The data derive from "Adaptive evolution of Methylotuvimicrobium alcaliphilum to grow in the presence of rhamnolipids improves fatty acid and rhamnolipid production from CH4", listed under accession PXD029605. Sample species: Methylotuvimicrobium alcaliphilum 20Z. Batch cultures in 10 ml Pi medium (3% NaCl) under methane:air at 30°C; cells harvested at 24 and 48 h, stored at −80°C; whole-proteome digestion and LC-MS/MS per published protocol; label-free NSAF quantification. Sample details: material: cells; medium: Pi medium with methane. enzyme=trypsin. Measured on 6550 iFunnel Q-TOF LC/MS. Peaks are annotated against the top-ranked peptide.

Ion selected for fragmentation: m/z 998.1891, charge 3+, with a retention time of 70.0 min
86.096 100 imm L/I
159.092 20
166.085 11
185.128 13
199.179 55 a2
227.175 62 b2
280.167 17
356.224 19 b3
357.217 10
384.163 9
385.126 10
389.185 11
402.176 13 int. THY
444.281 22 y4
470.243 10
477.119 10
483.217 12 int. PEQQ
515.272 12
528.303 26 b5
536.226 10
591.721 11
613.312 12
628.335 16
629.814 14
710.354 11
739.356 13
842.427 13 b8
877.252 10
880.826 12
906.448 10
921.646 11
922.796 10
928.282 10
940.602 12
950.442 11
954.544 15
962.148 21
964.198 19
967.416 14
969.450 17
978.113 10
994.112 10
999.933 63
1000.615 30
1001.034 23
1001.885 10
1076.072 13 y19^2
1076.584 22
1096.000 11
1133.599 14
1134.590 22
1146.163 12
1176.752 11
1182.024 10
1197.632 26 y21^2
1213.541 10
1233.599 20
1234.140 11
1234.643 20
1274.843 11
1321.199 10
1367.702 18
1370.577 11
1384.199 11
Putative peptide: IIETAAENPEQQILVDLAAQTHYPLSK
Estimated probability: 0.60
Next best: none of these, 0.40